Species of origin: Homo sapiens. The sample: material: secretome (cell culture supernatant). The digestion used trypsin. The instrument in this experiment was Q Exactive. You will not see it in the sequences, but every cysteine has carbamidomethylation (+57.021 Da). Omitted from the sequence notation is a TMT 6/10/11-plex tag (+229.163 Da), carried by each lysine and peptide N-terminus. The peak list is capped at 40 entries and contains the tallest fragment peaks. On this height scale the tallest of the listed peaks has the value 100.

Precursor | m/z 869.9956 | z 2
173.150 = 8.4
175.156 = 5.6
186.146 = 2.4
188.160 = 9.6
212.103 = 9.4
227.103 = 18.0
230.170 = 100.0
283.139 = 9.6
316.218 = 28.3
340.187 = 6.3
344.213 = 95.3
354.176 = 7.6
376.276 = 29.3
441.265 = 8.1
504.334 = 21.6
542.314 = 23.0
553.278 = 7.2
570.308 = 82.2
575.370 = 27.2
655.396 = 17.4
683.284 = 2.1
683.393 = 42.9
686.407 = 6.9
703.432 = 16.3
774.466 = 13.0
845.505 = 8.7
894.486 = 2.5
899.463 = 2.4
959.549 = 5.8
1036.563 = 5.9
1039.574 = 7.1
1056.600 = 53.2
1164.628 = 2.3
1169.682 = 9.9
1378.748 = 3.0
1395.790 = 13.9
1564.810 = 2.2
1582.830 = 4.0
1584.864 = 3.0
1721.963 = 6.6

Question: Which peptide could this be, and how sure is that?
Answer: NPELPNAAQAQK, almost certain, 99%

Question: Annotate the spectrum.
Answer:
376.276	y1
504.334	y2
575.370	y3
703.432	y4
774.466	y5
845.505	y6
959.549	y7
1056.600	y8
1169.682	y9
1395.790	y11
344.213	b1
441.265	b2
570.308	b3
683.393	b4
894.486	b6
1036.563	b8
1164.628	b9
686.407	y4-NH3
1039.574	y8-NH3
1378.748	y11-NH3
553.278	b3-NH3
316.218	a1
542.314	a3
655.396	a4
212.103	int(PN)
227.103	int(PE)
283.139	int(PNA)
340.187	int(PEL)
354.176	int(PNAA)
230.170	tag ion

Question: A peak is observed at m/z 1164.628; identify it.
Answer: m/z 1164.628 is due to b9, that is, the first 9 residues (NPELPNAAQ), charge 1+.

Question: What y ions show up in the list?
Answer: y1, y2, y3, y4, y5, y6, y7, y8, y9 and y11.

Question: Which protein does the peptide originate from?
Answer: SWI/SNF-related matrix-associated actin-dependent regulator of chromatin subfamily A member 5 (SMARCA5, O60264), residues 803 to 814.